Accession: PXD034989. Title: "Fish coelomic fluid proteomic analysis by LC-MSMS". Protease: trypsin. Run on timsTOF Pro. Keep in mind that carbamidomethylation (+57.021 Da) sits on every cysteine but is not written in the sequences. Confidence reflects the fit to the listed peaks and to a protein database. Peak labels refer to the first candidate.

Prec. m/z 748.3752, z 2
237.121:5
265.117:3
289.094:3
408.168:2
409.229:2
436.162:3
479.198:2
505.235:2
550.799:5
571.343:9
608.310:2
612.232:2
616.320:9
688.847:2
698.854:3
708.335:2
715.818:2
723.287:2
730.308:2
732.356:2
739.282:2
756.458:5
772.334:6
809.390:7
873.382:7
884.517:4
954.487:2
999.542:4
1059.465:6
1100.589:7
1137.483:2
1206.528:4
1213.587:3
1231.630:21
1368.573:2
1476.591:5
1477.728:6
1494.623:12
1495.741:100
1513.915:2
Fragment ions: 571.343 (y5) | 756.458 (y7 +GK) | 884.517 (y8 +Q) | 999.542 (y9 +D) | 1100.589 (y10 +T) | 550.799 (y10^2) | 1231.630 (y11 +M) | 616.320 (y11^2) | 265.117 (b2 +TY) | 612.232 (b5 +MTD) | 1137.483 (b10) | 688.847 (y12-H2O^2) | 479.198 (b4-H2O) | 237.121 (a2) | 1495.741 (p)
Peptide call: TYMTDQGKPDLVK
Match probability: 99%
Other possibilities: none
PTMs: none; Calculated mass: 1494.7388 Da; Precursor error: -2.0 ppm; Share of listed intensity explained: 67%; Backbone bonds with an ion: 7 of 12; Protein match: Serotransferrin (LOC113115492, A0A6P6R004); Residues: 653-665; Order taken from the database: T1-Y2, G7-K8, P9-D10, L11-K13
Apparently also in the isolation window: CQFWTSM(ox)EPHR [z=2] - 289.094 (b2) | 409.229 (y3) | 436.162 (b3) | 723.287 (b5) | 772.334 (y6) | 873.382 (y7) | 1059.465 (y8) | 1206.528 (y9)